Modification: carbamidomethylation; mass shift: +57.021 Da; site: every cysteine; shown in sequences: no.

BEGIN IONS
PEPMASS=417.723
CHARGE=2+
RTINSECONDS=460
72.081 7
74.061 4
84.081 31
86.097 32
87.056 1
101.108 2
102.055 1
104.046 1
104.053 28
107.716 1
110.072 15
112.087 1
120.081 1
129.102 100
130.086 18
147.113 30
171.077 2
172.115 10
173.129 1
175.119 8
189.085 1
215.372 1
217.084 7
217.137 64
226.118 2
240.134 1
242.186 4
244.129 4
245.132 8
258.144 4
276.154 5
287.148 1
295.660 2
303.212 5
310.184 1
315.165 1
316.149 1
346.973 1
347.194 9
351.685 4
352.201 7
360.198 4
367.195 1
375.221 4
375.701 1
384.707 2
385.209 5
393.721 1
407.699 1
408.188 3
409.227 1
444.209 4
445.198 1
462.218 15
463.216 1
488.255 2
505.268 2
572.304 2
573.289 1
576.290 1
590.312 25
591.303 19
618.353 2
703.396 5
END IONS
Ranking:
#1 MIKDAEK 99%
Modified residues: none
Formula: C35H63N9O12S
Matched intensity: 76%
Cleavages seen: 6 of 6
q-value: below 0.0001
Neutral mass: 833.431 Da
Residues whose order the peaks leave open: none
Marked peaks: y1 147.113, y2 276.154, y3 347.194, y4 462.218, y5 590.312, y5^2 295.660, y6 703.396, y6^2 352.201, b2 245.132, b4 488.255, y1-H2O 129.102, y1-NH3 130.086, y2-H2O 258.144, y4-H2O 444.209, y5-H2O 572.304, y5-NH3 573.289, y5-NH3^2 287.148, a2 217.137, internal IK 242.186, internal KD 244.129, internal KDA 315.165, imm K-NH3 84.081, imm L/I 86.097, imm K 101.108, imm E 102.055, imm M 104.053

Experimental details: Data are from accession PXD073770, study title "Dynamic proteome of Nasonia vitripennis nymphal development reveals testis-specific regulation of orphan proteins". The origin of the sample is Nasonia vitripennis. Proteins were digested with trypsin. Mass spectrometer: Q Exactive HF.